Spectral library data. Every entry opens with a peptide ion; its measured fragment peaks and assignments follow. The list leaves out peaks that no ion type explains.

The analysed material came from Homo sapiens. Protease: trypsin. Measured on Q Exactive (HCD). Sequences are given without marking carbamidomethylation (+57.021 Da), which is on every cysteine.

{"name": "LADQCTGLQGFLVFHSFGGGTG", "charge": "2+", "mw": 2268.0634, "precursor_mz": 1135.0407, "x": [101.072, 110.072, 120.081, 133.043, 157.134, 159.077, 185.129, 216.098, 273.120, 300.156, 315.131, 319.108, 330.142, 348.153, 372.168, 400.220, 404.125, 428.215, 432.193, 475.162, 495.221, 560.250, 564.243, 582.253, 588.249, 701.301, 719.312, 728.306, 746.314, 841.385, 848.371, 859.401, 866.382, 947.442, 965.450, 1078.539, 1264.609, 1282.625, 1393.663, 1580.780, 1681.833], "rel_int": [4302, 4570, 3638, 1869, 4810, 1990, 10000, 2083, 2639, 5547, 4128, 1960, 2866, 1390, 2391, 1449, 2196, 4941, 1451, 1293, 1461, 1541, 1671, 1602, 1814, 2915, 7158, 1904, 1680, 1161, 1666, 1204, 5620, 1008, 2878, 2163, 984, 3533, 2126, 1393, 1053], "assignment": ["immonium Q", "immonium H", "immonium F", "immonium C(cam)", "a2", "y2-H2O", "b2", "y3-H2O", "y4-H2O", "b3", "ADQ internal", "CTG internal", "y5-H2O", "y5", "FHS internal", "a4", "DQC internal", "b4", "CTGL internal", "ADQC internal", "y6", "a5", "y7-H2O", "y7", "b5", "y8-H2O", "y8", "b7-H2O", "b7", "b8-H2O", "y9-H2O", "b8", "y9", "y10-H2O", "y10", "y11", "y13-H2O", "y13", "y14-NH3", "y16", "y17"]}
Est. probability: 0.99